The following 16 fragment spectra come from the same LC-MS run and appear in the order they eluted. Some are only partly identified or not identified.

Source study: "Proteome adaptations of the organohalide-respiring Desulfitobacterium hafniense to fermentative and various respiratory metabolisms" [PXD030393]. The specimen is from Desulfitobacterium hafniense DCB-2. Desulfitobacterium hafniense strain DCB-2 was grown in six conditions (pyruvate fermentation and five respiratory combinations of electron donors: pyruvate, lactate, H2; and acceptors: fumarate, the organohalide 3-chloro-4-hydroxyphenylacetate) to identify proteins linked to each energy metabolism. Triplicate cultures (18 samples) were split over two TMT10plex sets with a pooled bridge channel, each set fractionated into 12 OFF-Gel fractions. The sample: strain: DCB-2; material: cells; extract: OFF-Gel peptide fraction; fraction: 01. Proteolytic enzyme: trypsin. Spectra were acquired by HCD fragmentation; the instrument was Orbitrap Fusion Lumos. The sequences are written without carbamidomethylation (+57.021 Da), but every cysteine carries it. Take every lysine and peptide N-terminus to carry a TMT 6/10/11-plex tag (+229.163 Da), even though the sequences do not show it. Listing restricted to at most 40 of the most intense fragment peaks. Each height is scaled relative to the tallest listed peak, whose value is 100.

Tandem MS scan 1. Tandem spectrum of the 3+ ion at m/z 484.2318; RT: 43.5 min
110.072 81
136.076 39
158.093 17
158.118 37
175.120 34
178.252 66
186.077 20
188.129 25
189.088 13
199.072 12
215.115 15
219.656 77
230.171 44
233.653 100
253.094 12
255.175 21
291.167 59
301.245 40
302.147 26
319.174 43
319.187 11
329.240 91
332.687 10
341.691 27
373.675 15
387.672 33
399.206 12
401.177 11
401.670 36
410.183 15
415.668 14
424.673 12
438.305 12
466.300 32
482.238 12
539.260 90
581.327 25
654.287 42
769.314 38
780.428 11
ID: VHN(deam)TDDGYSGR 0.99
Ions assigned:
110.072 81 imm. H
136.076 39 imm. Y
158.093 17 y1-NH3+
158.118 37 ?
175.120 34 y1+
178.252 66 ?
186.077 20 ?
188.129 25 ?
189.088 13 ?
199.072 12 ?
215.115 15 y2-NH3+
219.656 77 ?
230.171 44 cleaved tag
233.653 100 b2++
253.094 12 internal HN(deam)
255.175 21 ?
291.167 59 b3++
301.245 40 a1+
302.147 26 y3-NH3+
319.174 43 y3+
319.187 11 ?
329.240 91 b1+
332.687 10 b4-H2O++
341.691 27 b4++
373.675 15 ?
387.672 33 ?
399.206 12 b5++
401.177 11 ?
401.670 36 ?
410.183 15 ?
415.668 14 ?
424.673 12 ?
438.305 12 a2+
466.300 32 b2+
482.238 12 y4+
539.260 90 y5+
581.327 25 b3+
654.287 42 y6+
769.314 38 y7+
780.428 11 ?

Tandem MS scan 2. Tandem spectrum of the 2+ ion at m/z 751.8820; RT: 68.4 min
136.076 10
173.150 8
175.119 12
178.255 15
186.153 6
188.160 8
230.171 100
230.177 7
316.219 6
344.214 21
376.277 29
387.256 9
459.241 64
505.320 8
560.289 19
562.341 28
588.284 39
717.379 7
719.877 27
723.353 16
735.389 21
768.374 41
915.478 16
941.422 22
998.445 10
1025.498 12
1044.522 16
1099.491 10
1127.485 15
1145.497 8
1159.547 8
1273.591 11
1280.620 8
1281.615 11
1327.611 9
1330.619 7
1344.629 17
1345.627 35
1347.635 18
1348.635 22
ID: NDEYW(kyn)GEK 0.90
Ions assigned:
136.076 10 imm. Y
173.150 8 ?
175.119 12 ?
178.255 15 ?
186.153 6 ?
188.160 8 ?
230.171 100 cleaved tag
230.177 7 ?
316.219 6 a1+
344.214 21 b1+
376.277 29 y1+
387.256 9 ?
459.241 64 b2+
505.320 8 y2+
560.289 19 a3+
562.341 28 y3+
588.284 39 b3+
717.379 7 ?
719.877 27 ?
723.353 16 ?
735.389 21 y4-NH3+
768.374 41 ?
915.478 16 y5+
941.422 22 b5+
998.445 10 b6+
1025.498 12 ?
1044.522 16 y6+
1099.491 10 a7+
1127.485 15 b7+
1145.497 8 ?
1159.547 8 y7+
1273.591 11 ?
1280.620 8 ?
1281.615 11 ?
1327.611 9 ?
1330.619 7 ?
1344.629 17 ?
1345.627 35 ?
1347.635 18 ?
1348.635 22 ?

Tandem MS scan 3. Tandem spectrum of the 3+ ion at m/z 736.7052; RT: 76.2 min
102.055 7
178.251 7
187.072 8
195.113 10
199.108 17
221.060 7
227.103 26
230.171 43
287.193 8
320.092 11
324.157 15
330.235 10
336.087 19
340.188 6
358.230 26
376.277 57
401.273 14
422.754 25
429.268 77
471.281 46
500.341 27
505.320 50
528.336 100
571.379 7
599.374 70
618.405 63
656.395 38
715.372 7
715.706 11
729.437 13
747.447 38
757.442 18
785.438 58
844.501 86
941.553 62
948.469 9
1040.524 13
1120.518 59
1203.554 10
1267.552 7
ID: GAAVAGEM(diox)GDM(ox)PPELEK 0.90
Ions assigned:
102.055 7 imm. E
178.251 7 ?
187.072 8 internal GE
195.113 10 internal PP
199.108 17 internal PE-CO
221.060 7 internal M(diox)G
227.103 26 internal PE
230.171 43 cleaved tag
287.193 8 b1+
320.092 11 internal GDM(ox)
324.157 15 internal PPE
330.235 10 a2+
336.087 19 internal M(diox)GD
340.188 6 internal PEL
358.230 26 b2+
376.277 57 y1+
401.273 14 a3+
422.754 25 y5++
429.268 77 b3+
471.281 46 y6++
500.341 27 a4+
505.320 50 y2+
528.336 100 b4+
571.379 7 a5+
599.374 70 b5+
618.405 63 y3+
656.395 38 b6+
715.372 7 p-CH4SO+++
715.706 11 p-CH4SO+++ isotope
729.437 13 y4-H2O+
747.447 38 y4+
757.442 18 a7+
785.438 58 b7+
844.501 86 y5+
941.553 62 y6+
948.469 9 b8+
1040.524 13 ?
1120.518 59 b10+
1203.554 10 b11-CH4SO+
1267.552 7 b11+

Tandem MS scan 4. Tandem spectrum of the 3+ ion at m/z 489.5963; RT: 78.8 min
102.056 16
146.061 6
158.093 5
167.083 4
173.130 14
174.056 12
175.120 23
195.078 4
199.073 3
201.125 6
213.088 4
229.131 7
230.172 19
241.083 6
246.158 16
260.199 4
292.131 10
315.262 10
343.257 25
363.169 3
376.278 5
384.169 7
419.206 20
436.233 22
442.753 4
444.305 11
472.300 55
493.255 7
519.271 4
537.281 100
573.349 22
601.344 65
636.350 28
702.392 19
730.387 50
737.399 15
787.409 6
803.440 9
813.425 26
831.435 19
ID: LEEETVTW(kyn)AR 0.90
Ions assigned:
102.056 16 imm. E
146.061 6 ?
158.093 5 y1-NH3+
167.083 4 ?
173.130 14 internal TV-CO
174.056 12 ?
175.120 23 y1+
195.078 4 ?
199.073 3 ?
201.125 6 internal TV
213.088 4 ?
229.131 7 y2-NH3+
230.172 19 cleaved tag
241.083 6 ?
246.158 16 y2+
260.199 4 ?
292.131 10 internal TW(kyn)
315.262 10 a1+
343.257 25 b1+
363.169 3 internal TW(kyn)A
376.278 5 ?
384.169 7 ?
419.206 20 y3-NH3+
436.233 22 y3+
442.753 4 ?
444.305 11 a2+
472.300 55 b2+
493.255 7 ?
519.271 4 y4-H2O+
537.281 100 y4+
573.349 22 a3+
601.344 65 b3+
636.350 28 y5+
702.392 19 a4+
730.387 50 b4+
737.399 15 y6+
787.409 6 ?
803.440 9 a5+
813.425 26 b5-H2O+
831.435 19 b5+

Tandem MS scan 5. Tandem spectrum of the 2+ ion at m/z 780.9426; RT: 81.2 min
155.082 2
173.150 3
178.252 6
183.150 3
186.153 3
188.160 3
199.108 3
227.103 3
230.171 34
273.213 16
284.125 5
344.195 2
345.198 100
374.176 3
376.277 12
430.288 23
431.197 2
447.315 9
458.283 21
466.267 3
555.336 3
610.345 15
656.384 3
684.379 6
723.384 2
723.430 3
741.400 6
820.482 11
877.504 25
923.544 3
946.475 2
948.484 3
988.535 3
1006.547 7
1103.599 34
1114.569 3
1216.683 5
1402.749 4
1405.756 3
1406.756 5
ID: DIPEGPIM(diox)AK 0.90
Ions assigned:
155.082 2 internal GP
173.150 3 ?
178.252 6 ?
183.150 3 ?
186.153 3 ?
188.160 3 ?
199.108 3 internal PE-CO
227.103 3 internal PE
230.171 34 cleaved tag
273.213 16 ?
284.125 5 internal PEG
344.195 2 ?
345.198 100 b1+
374.176 3 internal PIM(diox)
376.277 12 y1+
430.288 23 a2+
431.197 2 internal GPIM(diox)
447.315 9 y2+
458.283 21 b2+
466.267 3 ?
555.336 3 b3+
610.345 15 y3+
656.384 3 a4+
684.379 6 b4+
723.384 2 b5-H2O+
723.430 3 y4+
741.400 6 b5+
820.482 11 y5+
877.504 25 y6+
923.544 3 ?
946.475 2 ?
948.484 3 ?
988.535 3 y7-H2O+
1006.547 7 y7+
1103.599 34 y8+
1114.569 3 b8+
1216.683 5 y9+
1402.749 4 ?
1405.756 3 ?
1406.756 5 ?

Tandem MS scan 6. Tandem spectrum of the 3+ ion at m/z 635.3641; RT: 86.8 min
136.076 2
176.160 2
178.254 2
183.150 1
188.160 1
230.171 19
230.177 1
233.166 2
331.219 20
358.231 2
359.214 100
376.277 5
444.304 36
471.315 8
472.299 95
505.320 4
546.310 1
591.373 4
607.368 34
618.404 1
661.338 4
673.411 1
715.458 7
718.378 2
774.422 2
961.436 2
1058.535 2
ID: GSATN(deam)LSGGTIPIEK 0.90
Ions assigned:
136.076 2 ?
176.160 2 ?
178.254 2 ?
183.150 1 ?
188.160 1 ?
230.171 19 cleaved tag
230.177 1 ?
233.166 2 ?
331.219 20 ?
358.231 2 y4++
359.214 100 ?
376.277 5 y1+
444.304 36 ?
471.315 8 ?
472.299 95 ?
505.320 4 y2+
546.310 1 b4+
591.373 4 ?
607.368 34 ?
618.404 1 y3+
661.338 4 b5+
673.411 1 ?
715.458 7 y4+
718.378 2 ?
774.422 2 b6+
961.436 2 ?
1058.535 2 b10-H2O+

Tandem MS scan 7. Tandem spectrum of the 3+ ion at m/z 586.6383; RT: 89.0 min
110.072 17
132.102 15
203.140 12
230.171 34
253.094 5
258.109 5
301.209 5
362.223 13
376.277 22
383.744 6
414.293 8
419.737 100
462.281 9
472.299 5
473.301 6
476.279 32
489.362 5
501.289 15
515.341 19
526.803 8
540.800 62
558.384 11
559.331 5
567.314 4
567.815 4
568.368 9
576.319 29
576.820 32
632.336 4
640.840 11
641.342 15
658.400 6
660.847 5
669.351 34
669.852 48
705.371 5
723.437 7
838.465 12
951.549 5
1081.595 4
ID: AITAHDLEAEGAM(ox)AL 0.99
Ions assigned:
110.072 17 imm. H
132.102 15 y1+
203.140 12 y2+
230.171 34 cleaved tag
253.094 5 internal HD
258.109 5 internal AEG
301.209 5 b1+
362.223 13 b5++
376.277 22 ?
383.744 6 ?
414.293 8 b2+
419.737 100 b6++
462.281 9 ?
472.299 5 ?
473.301 6 ?
476.279 32 b7++
489.362 5 ?
501.289 15 ?
515.341 19 b3+
526.803 8 ?
540.800 62 b8++
558.384 11 ?
559.331 5 ?
567.314 4 b9-H2O++
567.815 4 b9-H2O++ isotope
568.368 9 b4-H2O+
576.319 29 b9++
576.820 32 b9++ isotope
632.336 4 ?
640.840 11 b10++
641.342 15 b10++ isotope
658.400 6 ?
660.847 5 ?
669.351 34 b11++
669.852 48 b11++ isotope
705.371 5 ?
723.437 7 b5+
838.465 12 b6+
951.549 5 b7+
1081.595 4 ?

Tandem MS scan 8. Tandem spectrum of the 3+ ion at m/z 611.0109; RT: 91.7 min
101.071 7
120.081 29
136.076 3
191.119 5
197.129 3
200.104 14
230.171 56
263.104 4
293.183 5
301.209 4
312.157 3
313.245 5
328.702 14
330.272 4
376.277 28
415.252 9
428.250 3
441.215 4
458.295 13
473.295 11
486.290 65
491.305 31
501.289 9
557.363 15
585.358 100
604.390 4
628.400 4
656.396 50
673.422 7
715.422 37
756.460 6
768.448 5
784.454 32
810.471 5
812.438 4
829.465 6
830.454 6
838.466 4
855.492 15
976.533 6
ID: AGGAVAQAFD(-h2o)QIDK 0.90
Ions assigned:
101.071 7 imm. Q
120.081 29 imm. F
136.076 3 ?
191.119 5 ?
197.129 3 ?
200.104 14 internal AQ
230.171 56 cleaved tag
263.104 4 ?
293.183 5 ?
301.209 4 b1+
312.157 3 ?
313.245 5 ?
328.702 14 ?
330.272 4 ?
376.277 28 y1+
415.252 9 b3+
428.250 3 ?
441.215 4 ?
458.295 13 a4+
473.295 11 y2-H2O+
486.290 65 b4+
491.305 31 y2+
501.289 9 ?
557.363 15 a5+
585.358 100 b5+
604.390 4 y3+
628.400 4 a6+
656.396 50 b6+
673.422 7 ?
715.422 37 y4-NH3+
756.460 6 a7+
768.448 5 ?
784.454 32 b7+
810.471 5 ?
812.438 4 y5-NH3+
829.465 6 y5+
830.454 6 ?
838.466 4 b8-NH3+
855.492 15 b8+
976.533 6 y6+

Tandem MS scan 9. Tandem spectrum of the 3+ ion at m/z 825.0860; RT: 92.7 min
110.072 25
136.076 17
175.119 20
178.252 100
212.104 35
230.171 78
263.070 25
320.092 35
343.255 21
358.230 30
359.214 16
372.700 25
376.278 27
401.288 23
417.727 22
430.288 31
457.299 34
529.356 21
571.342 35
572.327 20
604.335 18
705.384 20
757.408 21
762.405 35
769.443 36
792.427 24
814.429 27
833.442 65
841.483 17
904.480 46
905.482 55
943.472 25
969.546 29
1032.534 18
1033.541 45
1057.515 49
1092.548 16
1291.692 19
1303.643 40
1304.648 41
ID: GAVNAN(deam)GENIPNYHFEDLIR 0.90 / GAVN(deam)ANGENIPNYHFEDLIR 0.05
Ions assigned (best match):
110.072 25 imm. H
136.076 17 imm. Y
175.119 20 y1+
178.252 100 ?
212.104 35 ?
230.171 78 cleaved tag
263.070 25 ?
320.092 35 ?
343.255 21 ?
358.230 30 b2+
359.214 16 ?
372.700 25 ?
376.278 27 ?
401.288 23 y3+
417.727 22 ?
430.288 31 ?
457.299 34 b3+
529.356 21 ?
571.342 35 b4+
572.327 20 ?
604.335 18 ?
705.384 20 ?
757.408 21 b6+
762.405 35 ?
769.443 36 ?
792.427 24 y6+
814.429 27 b7+
833.442 65 ?
841.483 17 ?
904.480 46 ?
905.482 55 ?
943.472 25 b8+
969.546 29 ?
1032.534 18 ?
1033.541 45 ?
1057.515 49 b9+
1092.548 16 y8+
1291.692 19 ?
1303.643 40 y10+
1304.648 41 y10+ isotope

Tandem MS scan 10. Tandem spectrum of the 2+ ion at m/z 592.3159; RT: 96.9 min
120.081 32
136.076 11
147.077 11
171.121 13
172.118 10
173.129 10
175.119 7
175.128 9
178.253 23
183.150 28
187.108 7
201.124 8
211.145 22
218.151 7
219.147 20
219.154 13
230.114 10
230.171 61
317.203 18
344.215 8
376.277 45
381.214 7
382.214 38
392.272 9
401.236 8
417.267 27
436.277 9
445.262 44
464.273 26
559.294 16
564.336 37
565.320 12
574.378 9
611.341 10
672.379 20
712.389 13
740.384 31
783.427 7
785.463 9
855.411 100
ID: SFFEPTVQ 0.45 / something else 0.55
Ions assigned:
120.081 32 imm. F
136.076 11 ?
147.077 11 y1+
171.121 13 ?
172.118 10 ?
173.129 10 ?
175.119 7 ?
175.128 9 ?
178.253 23 ?
183.150 28 ?
187.108 7 ?
201.124 8 ?
211.145 22 ?
218.151 7 ?
219.147 20 ?
219.154 13 ?
230.114 10 ?
230.171 61 cleaved tag
317.203 18 b1+
344.215 8 ?
376.277 45 ?
381.214 7 ?
382.214 38 ?
392.272 9 ?
401.236 8 ?
417.267 27 ?
436.277 9 a2+
445.262 44 ?
464.273 26 b2+
559.294 16 ?
564.336 37 ?
565.320 12 ?
574.378 9 ?
611.341 10 b3+
672.379 20 ?
712.389 13 a4+
740.384 31 b4+
783.427 7 ?
785.463 9 ?
855.411 100 ?

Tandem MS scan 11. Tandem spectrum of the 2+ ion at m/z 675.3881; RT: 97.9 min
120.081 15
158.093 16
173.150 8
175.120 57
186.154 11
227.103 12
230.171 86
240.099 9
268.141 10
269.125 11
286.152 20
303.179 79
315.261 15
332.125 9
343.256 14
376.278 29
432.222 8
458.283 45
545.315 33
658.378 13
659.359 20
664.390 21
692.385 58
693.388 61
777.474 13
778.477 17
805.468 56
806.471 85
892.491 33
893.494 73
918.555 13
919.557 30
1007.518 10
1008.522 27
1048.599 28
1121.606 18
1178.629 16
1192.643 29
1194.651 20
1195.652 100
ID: LDSFLIEQR 0.99
Ions assigned:
120.081 15 imm. F
158.093 16 y1-NH3+
173.150 8 ?
175.120 57 y1+
186.154 11 ?
227.103 12 ?
230.171 86 cleaved tag
240.099 9 ?
268.141 10 ?
269.125 11 ?
286.152 20 y2-NH3+
303.179 79 y2+
315.261 15 a1+
332.125 9 ?
343.256 14 b1+
376.278 29 ?
432.222 8 y3+
458.283 45 b2+
545.315 33 b3+
658.378 13 ?
659.359 20 ?
664.390 21 a4+
692.385 58 b4+
693.388 61 ?
777.474 13 a5+
778.477 17 ?
805.468 56 b5+
806.471 85 ?
892.491 33 y7+
893.494 73 ?
918.555 13 b6+
919.557 30 ?
1007.518 10 y8+
1008.522 27 ?
1048.599 28 ?
1121.606 18 ?
1178.629 16 ?
1192.643 29 ?
1194.651 20 ?
1195.652 100 ?

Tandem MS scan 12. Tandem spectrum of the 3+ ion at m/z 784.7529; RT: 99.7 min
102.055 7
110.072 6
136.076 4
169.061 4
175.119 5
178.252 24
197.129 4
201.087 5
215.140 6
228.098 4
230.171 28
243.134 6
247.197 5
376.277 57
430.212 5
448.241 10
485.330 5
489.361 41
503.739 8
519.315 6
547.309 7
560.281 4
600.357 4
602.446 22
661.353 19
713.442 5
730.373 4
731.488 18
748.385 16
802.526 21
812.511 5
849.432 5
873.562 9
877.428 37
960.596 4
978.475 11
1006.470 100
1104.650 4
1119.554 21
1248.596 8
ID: W(diox)VNSEEIEGSSAAELLK 0.90
Ions assigned:
102.055 7 imm. E
110.072 6 ?
136.076 4 ?
169.061 4 ?
175.119 5 ?
178.252 24 ?
197.129 4 ?
201.087 5 internal AE
215.140 6 internal EI-CO
228.098 4 ?
230.171 28 cleaved tag
243.134 6 internal EI
247.197 5 ?
376.277 57 y1+
430.212 5 ?
448.241 10 b1+
485.330 5 ?
489.361 41 y2+
503.739 8 ?
519.315 6 a2+
547.309 7 b2+
560.281 4 ?
600.357 4 ?
602.446 22 y3+
661.353 19 b3+
713.442 5 ?
730.373 4 b4-H2O+
731.488 18 y4+
748.385 16 b4+
802.526 21 y5+
812.511 5 ?
849.432 5 a5+
873.562 9 y6+
877.428 37 b5+
960.596 4 y7+
978.475 11 a6+
1006.470 100 b6+
1104.650 4 y9+
1119.554 21 b7+
1248.596 8 b8+

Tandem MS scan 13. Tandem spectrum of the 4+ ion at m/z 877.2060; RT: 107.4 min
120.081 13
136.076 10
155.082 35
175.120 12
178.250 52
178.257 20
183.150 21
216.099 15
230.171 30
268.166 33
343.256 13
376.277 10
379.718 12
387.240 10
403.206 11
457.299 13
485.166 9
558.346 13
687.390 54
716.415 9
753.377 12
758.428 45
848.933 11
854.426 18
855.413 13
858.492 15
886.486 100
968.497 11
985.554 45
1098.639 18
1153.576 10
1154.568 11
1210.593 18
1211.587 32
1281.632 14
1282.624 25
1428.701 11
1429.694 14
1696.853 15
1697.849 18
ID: no confident match

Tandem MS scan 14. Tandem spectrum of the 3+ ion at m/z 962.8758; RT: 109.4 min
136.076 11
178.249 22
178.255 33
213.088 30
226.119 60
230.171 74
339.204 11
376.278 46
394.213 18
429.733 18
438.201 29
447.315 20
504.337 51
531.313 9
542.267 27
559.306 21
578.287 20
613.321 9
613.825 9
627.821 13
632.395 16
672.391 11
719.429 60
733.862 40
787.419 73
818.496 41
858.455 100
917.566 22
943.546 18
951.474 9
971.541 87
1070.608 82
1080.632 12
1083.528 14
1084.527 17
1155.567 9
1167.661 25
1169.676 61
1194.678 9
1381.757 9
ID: SNQIDAIVVPDPQISYVVSQGAK 0.99
Ions assigned:
136.076 11 imm. Y
178.249 22 ?
178.255 33 ?
213.088 30 internal PD
226.119 60 internal PQ
230.171 74 cleaved tag
339.204 11 internal PQI
376.278 46 y1+
394.213 18 ?
429.733 18 ?
438.201 29 internal PDPQ
447.315 20 y2+
504.337 51 y3+
531.313 9 a3+
542.267 27 ?
559.306 21 b3+
578.287 20 ?
613.321 9 ?
613.825 9 ?
627.821 13 ?
632.395 16 y4+
672.391 11 b4+
719.429 60 y5+
733.862 40 ?
787.419 73 b5+
818.496 41 y6+
858.455 100 b6+
917.566 22 y7+
943.546 18 a7+
951.474 9 ?
971.541 87 b7+
1070.608 82 b8+
1080.632 12 y8+
1083.528 14 ?
1084.527 17 ?
1155.567 9 ?
1167.661 25 y9+
1169.676 61 b9+
1194.678 9 ?
1381.757 9 b11+

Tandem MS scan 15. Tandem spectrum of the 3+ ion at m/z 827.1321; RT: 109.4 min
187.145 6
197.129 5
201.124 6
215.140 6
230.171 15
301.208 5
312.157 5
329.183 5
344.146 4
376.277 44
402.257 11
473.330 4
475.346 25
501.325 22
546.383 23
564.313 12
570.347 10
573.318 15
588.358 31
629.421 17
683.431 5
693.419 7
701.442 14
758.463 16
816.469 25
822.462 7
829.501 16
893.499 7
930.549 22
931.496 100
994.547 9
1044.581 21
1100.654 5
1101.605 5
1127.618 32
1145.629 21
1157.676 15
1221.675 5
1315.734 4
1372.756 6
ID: ATVSIDDITIGGITAEM(ox)AVK 0.99
Ions assigned:
187.145 6 internal IT-CO
197.129 5 internal IT-H2O
201.124 6 internal TV
215.140 6 internal IT
230.171 15 cleaved tag
301.208 5 b1+
312.157 5 ?
329.183 5 internal TIGG
344.146 4 internal IDD
376.277 44 y1+
402.257 11 b2+
473.330 4 a3+
475.346 25 y2+
501.325 22 b3+
546.383 23 y3+
564.313 12 ?
570.347 10 b4-H2O+
573.318 15 ?
588.358 31 b4+
629.421 17 y4-CH4SO+
683.431 5 b5-H2O+
693.419 7 y4+
701.442 14 b5+
758.463 16 y5-CH4SO+
816.469 25 b6+
822.462 7 y5+
829.501 16 y6-CH4SO+
893.499 7 y6+
930.549 22 y7-CH4SO+
931.496 100 b7+
994.547 9 y7+
1044.581 21 b8+
1100.654 5 y9-CH4SO+
1101.605 5 ?
1127.618 32 b9-H2O+
1145.629 21 b9+
1157.676 15 y10-CH4SO+
1221.675 5 y10+
1315.734 4 b11+
1372.756 6 b12+

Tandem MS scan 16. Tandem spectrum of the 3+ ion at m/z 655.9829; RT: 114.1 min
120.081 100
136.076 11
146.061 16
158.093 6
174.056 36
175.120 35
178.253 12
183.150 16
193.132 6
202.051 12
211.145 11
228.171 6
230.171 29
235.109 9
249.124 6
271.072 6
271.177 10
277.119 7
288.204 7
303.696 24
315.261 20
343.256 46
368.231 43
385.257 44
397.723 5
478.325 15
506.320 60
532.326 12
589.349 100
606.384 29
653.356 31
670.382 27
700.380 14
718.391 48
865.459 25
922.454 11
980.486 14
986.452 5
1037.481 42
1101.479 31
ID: IYM(ox)W(diox)DDFEGFPLR 0.90
Ions assigned:
120.081 100 imm. F
136.076 11 imm. Y
146.061 16 ?
158.093 6 y1-NH3+
174.056 36 ?
175.120 35 y1+
178.253 12 ?
183.150 16 internal PL-CO
193.132 6 y3++
202.051 12 ?
211.145 11 internal PL
228.171 6 ?
230.171 29 cleaved tag
235.109 9 ?
249.124 6 internal FE-CO
271.072 6 ?
271.177 10 y2-NH3+
277.119 7 internal FE
288.204 7 y2+
303.696 24 ?
315.261 20 a1+
343.256 46 b1+
368.231 43 y3-NH3+
385.257 44 y3+
397.723 5 ?
478.325 15 a2+
506.320 60 b2+
532.326 12 y4+
589.349 100 y5+
606.384 29 ?
653.356 31 b3+
670.382 27 ?
700.380 14 y6-H2O+
718.391 48 y6+
865.459 25 y7+
922.454 11 b5-CH4SO+
980.486 14 y8+
986.452 5 b5+
1037.481 42 b6-CH4SO+
1101.479 31 b6+